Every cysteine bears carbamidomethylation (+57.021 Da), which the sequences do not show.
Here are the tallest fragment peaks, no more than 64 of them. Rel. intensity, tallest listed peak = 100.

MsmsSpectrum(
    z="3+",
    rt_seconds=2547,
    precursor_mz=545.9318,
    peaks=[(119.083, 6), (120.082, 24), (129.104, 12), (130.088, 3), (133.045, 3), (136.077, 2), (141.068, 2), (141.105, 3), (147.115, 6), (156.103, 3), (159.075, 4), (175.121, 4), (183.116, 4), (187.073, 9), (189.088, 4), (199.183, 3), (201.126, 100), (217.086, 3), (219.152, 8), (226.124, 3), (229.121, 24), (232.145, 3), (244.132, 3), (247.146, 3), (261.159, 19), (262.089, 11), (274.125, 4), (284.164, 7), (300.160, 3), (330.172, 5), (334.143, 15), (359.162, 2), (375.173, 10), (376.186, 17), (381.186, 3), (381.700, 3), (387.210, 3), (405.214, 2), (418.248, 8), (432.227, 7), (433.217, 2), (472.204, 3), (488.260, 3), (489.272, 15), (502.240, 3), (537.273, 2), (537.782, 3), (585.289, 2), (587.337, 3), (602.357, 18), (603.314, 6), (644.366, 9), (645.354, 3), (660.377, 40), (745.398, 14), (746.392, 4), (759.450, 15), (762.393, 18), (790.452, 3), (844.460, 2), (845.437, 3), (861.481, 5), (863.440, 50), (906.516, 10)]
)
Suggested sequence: DTGNLCMVTGGANLGR
Est. probability: 0.65
Could also be: another sequence or form (confidence 0.35)
Measured neutral mass: 1634.774 Da
Explained peaks:
* 133.045 = imm C(cam)
* 175.121 = y1+
* 189.088 = a2+
* 217.086 = b2+
* 232.145 = y2+
* 488.260 = y10++
* 587.337 = y6+
* 644.366 = y7+
* 745.398 = y8+
* 844.460 = y9+

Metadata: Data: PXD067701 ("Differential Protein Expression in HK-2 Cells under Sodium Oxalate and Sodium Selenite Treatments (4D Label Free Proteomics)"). The origin of the sample is Homo sapiens. Conditions of this sample: strain: HK-2; material: cells; treatment: sodium oxalate. The protease here was trypsin. Note that the data were acquired on Q Exactive with HCD fragmentation.